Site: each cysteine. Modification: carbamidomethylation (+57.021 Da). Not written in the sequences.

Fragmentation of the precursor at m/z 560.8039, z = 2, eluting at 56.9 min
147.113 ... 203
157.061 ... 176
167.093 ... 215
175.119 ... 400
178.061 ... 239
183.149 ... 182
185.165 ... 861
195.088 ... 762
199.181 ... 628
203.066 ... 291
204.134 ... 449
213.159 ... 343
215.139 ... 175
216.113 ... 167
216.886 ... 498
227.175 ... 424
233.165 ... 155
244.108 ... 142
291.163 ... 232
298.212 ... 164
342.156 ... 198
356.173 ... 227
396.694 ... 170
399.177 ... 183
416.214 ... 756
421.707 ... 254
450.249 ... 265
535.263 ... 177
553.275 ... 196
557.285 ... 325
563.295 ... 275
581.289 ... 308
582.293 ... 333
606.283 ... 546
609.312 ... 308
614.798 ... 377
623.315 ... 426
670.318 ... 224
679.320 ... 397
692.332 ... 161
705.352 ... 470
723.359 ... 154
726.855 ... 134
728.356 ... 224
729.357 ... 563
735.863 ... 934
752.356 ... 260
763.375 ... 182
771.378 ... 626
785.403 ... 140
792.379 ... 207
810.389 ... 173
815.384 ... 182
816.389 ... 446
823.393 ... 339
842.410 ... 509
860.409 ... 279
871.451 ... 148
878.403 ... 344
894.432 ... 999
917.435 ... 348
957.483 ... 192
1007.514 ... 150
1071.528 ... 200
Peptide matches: {"LLAAEGLYDR": "firm"}
Monoisotopic mass: 1119.5924 Da
Precursor mass error: +0.7 ppm
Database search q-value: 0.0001
Source protein: C2 calcium-dependent domain-containing protein 4C (C2CD4C, G3N2V3)
Position in protein: 325-334
Assigned peaks:
147.113 ... 203 ?
157.061 ... 176 ?
167.093 ... 215 ?
175.119 ... 400 y1
178.061 ... 239 ?
183.149 ... 182 ?
185.165 ... 861 ?
195.088 ... 762 ?
199.181 ... 628 a2
203.066 ... 291 ?
204.134 ... 449 ?
213.159 ... 343 ?
215.139 ... 175 ?
216.113 ... 167 ?
216.886 ... 498 ?
227.175 ... 424 b2
233.165 ... 155 ?
244.108 ... 142 ?
291.163 ... 232 ?
298.212 ... 164 b3
342.156 ... 198 ?
356.173 ... 227 ?
396.694 ... 170 ?
399.177 ... 183 ?
416.214 ... 756 ?
421.707 ... 254 ?
450.249 ... 265 ?
535.263 ... 177 ?
553.275 ... 196 ?
557.285 ... 325 ?
563.295 ... 275 ?
581.289 ... 308 ?
582.293 ... 333 ?
606.283 ... 546 y5-NH3
609.312 ... 308 ?
614.798 ... 377 ?
623.315 ... 426 y5
670.318 ... 224 ?
679.320 ... 397 ?
692.332 ... 161 ?
705.352 ... 470 ?
723.359 ... 154 ?
726.855 ... 134 ?
728.356 ... 224 ?
729.357 ... 563 ?
735.863 ... 934 ?
752.356 ... 260 y6
763.375 ... 182 ?
771.378 ... 626 ?
785.403 ... 140 ?
792.379 ... 207 ?
810.389 ... 173 ?
815.384 ... 182 ?
816.389 ... 446 ?
823.393 ... 339 y7
842.410 ... 509 ?
860.409 ... 279 ?
871.451 ... 148 ?
878.403 ... 344 ?
894.432 ... 999 y8
917.435 ... 348 ?
957.483 ... 192 ?
1007.514 ... 150 y9
1071.528 ... 200 ?
Looks chimeric with: GHFGPINSVAFHPDGK/3 at m/z 560.61, with 147.113 [y1] | 195.088 [b2] | 204.134 [y2] | 342.156 [b3] | 399.177 [b4] | 416.214 [y4] | 553.275 [y5] | 609.312 [b6] | 723.359 [b7] | 771.378 [y7] | 810.389 [b8] | 957.483 [y9] | 1071.528 [y10]

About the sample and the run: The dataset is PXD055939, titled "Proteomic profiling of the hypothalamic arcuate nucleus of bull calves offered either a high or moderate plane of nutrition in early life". The biological source of the sample is Bos taurus. Experimental condition: material: hypothalamic arcuate nucleus. Protease used: trypsin. Instrument: Q Exactive HF, HCD.